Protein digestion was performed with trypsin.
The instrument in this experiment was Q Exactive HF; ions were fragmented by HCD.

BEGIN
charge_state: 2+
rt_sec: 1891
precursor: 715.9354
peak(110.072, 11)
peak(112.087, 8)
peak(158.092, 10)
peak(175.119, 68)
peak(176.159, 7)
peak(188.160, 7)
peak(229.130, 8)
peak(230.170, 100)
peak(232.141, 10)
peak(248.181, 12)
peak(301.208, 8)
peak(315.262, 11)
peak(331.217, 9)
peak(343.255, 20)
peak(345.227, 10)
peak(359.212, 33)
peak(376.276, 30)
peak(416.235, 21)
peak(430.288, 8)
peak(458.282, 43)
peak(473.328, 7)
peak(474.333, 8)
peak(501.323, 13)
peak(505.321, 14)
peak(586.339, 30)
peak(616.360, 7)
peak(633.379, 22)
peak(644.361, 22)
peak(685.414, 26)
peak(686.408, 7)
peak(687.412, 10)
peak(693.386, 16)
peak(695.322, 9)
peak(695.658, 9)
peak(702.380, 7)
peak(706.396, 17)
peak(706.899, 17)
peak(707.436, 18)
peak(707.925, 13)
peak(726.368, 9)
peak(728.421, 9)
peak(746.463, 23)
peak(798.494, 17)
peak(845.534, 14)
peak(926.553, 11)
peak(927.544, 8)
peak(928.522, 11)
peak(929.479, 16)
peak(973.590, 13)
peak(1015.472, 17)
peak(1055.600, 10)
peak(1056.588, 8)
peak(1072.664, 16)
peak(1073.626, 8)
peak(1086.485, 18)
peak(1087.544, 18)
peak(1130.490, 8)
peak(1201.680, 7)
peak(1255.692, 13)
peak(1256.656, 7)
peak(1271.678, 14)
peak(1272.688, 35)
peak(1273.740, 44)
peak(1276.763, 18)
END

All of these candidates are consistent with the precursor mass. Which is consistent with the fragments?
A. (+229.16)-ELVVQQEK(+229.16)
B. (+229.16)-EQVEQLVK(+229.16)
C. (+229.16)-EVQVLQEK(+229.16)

Pick C, (+229.16)-EVQVLQEK(+229.16).

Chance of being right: 99%
Annotated peaks: intact tag 230.170, a1 331.217, b1 359.212, y1 376.276, a2 430.288, b2 458.282, y2 505.321, b3 586.339, y3-NH3 616.360, y3 633.379, b4 685.414, y4 746.463, b5 798.494, y5 845.534, b6 926.553, y6 973.590, b7 1055.600, y7 1072.664
Further peaks fit a co-eluting peptide: (+229.16)-ADFYC(+57.02)AEVAR, 2+, precursor 715.85. Ions: y1 175.119, y3 345.227, b2 416.235, b4 726.368, y8 1015.472, b7 1086.485, y9 1130.490